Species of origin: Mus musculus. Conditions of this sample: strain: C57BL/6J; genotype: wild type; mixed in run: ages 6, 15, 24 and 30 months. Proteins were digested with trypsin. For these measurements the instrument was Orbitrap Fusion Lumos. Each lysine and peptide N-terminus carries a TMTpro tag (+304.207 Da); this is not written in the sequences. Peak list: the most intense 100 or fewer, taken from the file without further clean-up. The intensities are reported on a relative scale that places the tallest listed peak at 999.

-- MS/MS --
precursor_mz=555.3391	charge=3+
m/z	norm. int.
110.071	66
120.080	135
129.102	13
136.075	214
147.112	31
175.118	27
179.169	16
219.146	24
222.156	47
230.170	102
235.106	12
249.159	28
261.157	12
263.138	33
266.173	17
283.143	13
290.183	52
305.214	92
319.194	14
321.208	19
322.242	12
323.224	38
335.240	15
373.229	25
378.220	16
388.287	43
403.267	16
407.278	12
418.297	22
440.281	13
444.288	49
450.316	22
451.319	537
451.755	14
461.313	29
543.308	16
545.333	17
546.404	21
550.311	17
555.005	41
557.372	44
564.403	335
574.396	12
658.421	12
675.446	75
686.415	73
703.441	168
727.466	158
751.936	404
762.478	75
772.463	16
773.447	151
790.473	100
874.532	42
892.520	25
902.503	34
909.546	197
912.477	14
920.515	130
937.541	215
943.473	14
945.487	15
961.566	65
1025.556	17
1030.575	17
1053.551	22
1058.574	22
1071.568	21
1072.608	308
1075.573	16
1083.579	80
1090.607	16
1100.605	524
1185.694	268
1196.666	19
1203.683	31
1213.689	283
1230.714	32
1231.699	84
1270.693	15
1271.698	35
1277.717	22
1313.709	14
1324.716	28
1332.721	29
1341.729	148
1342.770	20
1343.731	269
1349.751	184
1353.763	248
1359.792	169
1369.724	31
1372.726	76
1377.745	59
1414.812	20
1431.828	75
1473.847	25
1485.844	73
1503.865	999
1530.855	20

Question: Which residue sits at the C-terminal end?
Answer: Lysine (K).

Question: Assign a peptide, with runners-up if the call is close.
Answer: RLESFYIK, very strong

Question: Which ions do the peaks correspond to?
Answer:
451.319 y_1
1100.605 b_6
564.403 y_2
1072.608 a_6
1213.689 b_7
1185.694 a_7
937.541 b_5
136.075 Y immonium
909.546 a_5
703.441 b_3
727.466 y_3
773.447 b_4-17
120.080 F immonium
920.515 b_5-17
790.473 b_4
305.214 cleaved tag
1083.579 b_6-17
675.446 a_3
762.478 a_4
686.415 b_3-17
961.566 y_5
557.372 b_2-17
874.532 y_4
1203.683 y_7
461.313 b_1
546.404 a_2
1196.666 b_7-17
1090.607 y_6
772.463 b_4-18
574.396 b_2
235.106 int(SF)

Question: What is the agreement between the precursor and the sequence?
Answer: Against the calculated m/z of 555.3391, the error is 0.0 ppm.

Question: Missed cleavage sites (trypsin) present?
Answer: Count: 1. Location: after R1.

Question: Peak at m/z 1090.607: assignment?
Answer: The m/z 1090.607 peak is y_6, meaning the last 6 residues (ESFYIK), charge 1+.

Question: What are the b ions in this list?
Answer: b1, b2, b3, b4, b5, b6 and b7.